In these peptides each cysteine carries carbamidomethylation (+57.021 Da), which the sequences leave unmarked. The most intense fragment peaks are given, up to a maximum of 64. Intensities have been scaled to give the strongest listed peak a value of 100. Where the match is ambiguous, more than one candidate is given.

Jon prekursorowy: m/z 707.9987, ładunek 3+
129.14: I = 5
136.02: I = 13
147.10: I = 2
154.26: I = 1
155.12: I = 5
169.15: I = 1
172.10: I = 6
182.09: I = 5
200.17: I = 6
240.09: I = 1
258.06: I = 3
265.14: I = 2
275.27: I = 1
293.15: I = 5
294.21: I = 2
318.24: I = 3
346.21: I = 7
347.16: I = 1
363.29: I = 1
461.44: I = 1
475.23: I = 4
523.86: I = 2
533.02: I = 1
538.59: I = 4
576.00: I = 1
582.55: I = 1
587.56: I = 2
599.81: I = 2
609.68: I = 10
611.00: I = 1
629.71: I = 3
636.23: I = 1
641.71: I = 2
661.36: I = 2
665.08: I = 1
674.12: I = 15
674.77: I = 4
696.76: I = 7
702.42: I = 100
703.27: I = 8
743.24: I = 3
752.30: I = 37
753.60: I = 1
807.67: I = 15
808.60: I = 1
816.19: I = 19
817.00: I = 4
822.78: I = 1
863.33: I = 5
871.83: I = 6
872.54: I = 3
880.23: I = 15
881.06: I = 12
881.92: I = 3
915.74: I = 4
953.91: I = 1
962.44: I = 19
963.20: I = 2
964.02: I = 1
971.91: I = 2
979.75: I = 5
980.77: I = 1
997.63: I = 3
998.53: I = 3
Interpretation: QAYEQGVETARENANDAQK (99%)
Chemical formula: C86H136N28O35
Precursor error: +0.9 ppm
Source protein: Granule-associated protein (gap, A0A1S1P557)
Organism: Methylorubrum extorquens
Residues whose order the peaks leave open: Y3-E4, G6-V7, T9-Q18
Ion assignments: 129.14 [y1-H2O], 136.02 [Y immonium], 147.10 [y1], 172.10 [a2], 200.17 [b2], 258.06 [y2-NH3], 475.23 [b4-NH3], 609.68 [y11 2+], 674.12 [y12 2+], 702.42 [precursor-H2O 3+], 752.30 [y14 2+], 816.19 [y15 2+], 880.23 [y16 2+ or b16-H2O 2+], 962.44 [y17 2+], 997.63 [y18 2+]

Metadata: The sample was taken from Methylorubrum extorquens PA1. Digestion protease: trypsin. Spectra from Orbitrap Fusion, fragmentation method HCD. The fragment scans are low resolution (about ±0.5 m/z).